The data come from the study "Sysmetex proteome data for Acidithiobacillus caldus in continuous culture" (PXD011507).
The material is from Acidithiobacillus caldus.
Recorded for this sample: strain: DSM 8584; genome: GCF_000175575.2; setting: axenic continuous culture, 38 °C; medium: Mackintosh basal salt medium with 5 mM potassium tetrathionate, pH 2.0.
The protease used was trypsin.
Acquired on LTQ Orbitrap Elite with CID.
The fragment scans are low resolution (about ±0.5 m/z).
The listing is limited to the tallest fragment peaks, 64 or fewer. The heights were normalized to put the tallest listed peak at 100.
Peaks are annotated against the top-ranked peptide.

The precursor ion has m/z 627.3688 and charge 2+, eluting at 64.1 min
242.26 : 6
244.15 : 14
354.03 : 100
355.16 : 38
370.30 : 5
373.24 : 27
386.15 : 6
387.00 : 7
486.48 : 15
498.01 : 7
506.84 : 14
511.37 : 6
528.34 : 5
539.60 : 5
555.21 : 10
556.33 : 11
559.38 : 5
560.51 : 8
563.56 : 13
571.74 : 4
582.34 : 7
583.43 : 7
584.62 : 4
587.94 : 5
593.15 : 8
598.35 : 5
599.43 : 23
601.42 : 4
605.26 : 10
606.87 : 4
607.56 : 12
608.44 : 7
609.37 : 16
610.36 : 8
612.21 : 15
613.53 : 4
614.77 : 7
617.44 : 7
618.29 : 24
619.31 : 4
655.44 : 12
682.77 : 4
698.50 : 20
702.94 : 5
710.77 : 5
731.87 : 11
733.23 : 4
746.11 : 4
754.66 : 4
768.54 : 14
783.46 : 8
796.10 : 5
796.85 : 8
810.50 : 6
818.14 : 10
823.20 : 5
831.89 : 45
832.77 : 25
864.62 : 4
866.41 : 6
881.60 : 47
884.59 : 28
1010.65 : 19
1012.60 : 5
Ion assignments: y2 +PK (244.15), y3 +E (373.24), y4 +L (486.48), y5 +L (599.43), y6 +V (698.50), y7 +W (884.59), y8 +Q (1012.60), y8 2+ (506.84), y9 2+ +L (563.56), b3 +AGL (242.26), b4 +Q (370.30), b5 +W (556.33), b6 +V (655.44), b7 +L (768.54), b8 +L (881.60), b9 +E (1010.65), y5-NH3 (582.34), b8-NH3 (864.62), a5 (528.34), precursor-H2O 2+ (618.29)
Putative peptide: AGLQWVLLEPK
Match confidence: 99%
Modified residues: none | Molecular formula: C60H96N14O15 | Precursor mass error: +4.1 ppm | Bonds covered: 8 of 10 | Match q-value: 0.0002 | Protein: Outer-membrane lipoprotein carrier protein (lolA, A0A1E7YSR3) | Protein's organism: Acidithiobacillus caldus | Order not fixed by the main ion series: A1-G2, P10-K11